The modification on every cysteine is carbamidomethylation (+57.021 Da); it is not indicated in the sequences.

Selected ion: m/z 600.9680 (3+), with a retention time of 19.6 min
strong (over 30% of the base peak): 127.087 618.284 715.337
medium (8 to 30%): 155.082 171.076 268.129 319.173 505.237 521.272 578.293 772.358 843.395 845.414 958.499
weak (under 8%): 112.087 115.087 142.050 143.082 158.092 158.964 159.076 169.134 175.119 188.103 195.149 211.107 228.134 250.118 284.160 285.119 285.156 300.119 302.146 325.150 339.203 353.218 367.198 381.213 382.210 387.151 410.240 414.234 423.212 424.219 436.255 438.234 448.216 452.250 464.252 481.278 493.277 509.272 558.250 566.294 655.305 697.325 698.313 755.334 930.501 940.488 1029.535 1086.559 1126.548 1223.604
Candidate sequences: {"GPP[Oxidation]GPVGPP[Oxidation]GLAGPP[Oxidation]GESGR": "moderate"}
Observed mass: 1799.882 Da
Fragment assignments:
175.12: y1
319.17: y3
448.22: y4
505.24: y5
618.28: y6
715.34: y7
772.36: y8
843.40: y9
1126.55: y12
1223.60: y13
155.08: b2
268.13: b3
325.15: b4
521.27: b6
578.29: b7
845.41: b10
958.50: b11
1029.54: b12
1086.56: b13
158.09: y1-NH3
302.15: y3-NH3
697.33: y7-H2O
698.31: y7-NH3
755.33: y8-NH3
250.12: b3-H2O
940.49: b11-H2O
127.09: a2
493.28: a6
930.50: a11
143.08: int P[Oxidation]G-CO
171.08: int P[Oxidation]G
211.11: int PP[Oxidation]
284.16: int P[Oxidation]GL
300.12: int P[Oxidation]GE
339.20: int LAGP
367.20: int P[Oxidation]GPV
381.21: int PP[Oxidation]GL
387.15: int P[Oxidation]GES
424.22: int P[Oxidation]GPVG
452.25: int PP[Oxidation]GLA
464.25: int PP[Oxidation]GPV
509.27: int PP[Oxidation]GLAG
112.09: R-NH3 immonium

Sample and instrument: The biological source of the sample is Equus caballus. Sample details: material: superficial digital flexor tendon interfascicular matrix; time: foetus (6-9 months gestation). enzyme=trypsin. Acquisition was done on Q Exactive.